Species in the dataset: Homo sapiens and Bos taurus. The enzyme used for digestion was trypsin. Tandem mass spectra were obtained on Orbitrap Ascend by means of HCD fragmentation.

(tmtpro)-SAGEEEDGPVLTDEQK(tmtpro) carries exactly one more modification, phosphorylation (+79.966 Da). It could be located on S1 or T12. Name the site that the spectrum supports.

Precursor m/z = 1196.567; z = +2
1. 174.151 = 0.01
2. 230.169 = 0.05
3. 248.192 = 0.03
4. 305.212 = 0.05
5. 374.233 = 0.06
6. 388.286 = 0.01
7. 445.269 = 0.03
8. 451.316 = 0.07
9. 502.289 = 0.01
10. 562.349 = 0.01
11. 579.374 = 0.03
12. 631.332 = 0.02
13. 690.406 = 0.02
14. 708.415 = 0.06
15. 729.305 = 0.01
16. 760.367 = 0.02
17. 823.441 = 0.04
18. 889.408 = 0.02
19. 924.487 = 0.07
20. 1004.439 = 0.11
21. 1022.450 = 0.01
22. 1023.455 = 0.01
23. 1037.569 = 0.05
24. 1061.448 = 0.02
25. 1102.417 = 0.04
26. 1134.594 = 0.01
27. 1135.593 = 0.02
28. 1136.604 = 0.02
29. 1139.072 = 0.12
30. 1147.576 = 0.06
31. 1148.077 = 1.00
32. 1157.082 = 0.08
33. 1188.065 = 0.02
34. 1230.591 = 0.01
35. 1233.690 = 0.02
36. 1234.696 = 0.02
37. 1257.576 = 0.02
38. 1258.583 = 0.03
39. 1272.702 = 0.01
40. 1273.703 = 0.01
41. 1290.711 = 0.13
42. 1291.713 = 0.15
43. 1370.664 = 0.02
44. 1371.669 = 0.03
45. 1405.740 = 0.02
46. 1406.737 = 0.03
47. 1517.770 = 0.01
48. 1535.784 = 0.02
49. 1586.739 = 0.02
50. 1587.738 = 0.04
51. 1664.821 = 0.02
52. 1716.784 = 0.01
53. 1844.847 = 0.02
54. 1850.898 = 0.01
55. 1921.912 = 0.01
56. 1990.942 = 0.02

Take y5 at 924.487, y6 at 1037.569 and y9 at 1290.711: this evidence fits S1 and not T12. The modified residue is S1: (tmtpro)-S(ph)AGEEEDGPVLTDEQK(tmtpro).

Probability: 99%
Annotation: 451.316 is y1 | 579.374 is y2 | 708.415 is y3 | 823.441 is y4 | 924.487 is y5 | 1037.569 is y6 | 1233.690 is y8 | 1290.711 is y9 | 1405.740 is y10 | 729.305 is b4 | 1102.417 is b7 | 562.349 is y2-NH3 | 690.406 is y3-H2O | 1272.702 is y9-H2O | 445.269 is b2-H3PO4 | 502.289 is b3-H3PO4 | 631.332 is b4-H3PO4 | 760.367 is b5-H3PO4 | 889.408 is b6-H3PO4 | 1004.439 is b7-H3PO4 | 1257.576 is b10-H3PO4 | 1370.664 is b11-H3PO4 | 1586.739 is b13-H3PO4 | 1147.576 is p-H3PO4++ | 305.212 is cleaved tag | 1234.696 is y8 isotope | 1258.583 is b10-H3PO4 isotope | 1273.703 is y9-H2O isotope | 1291.713 is y9 isotope | 1371.669 is b11-H3PO4 isotope | 1406.737 is y10 isotope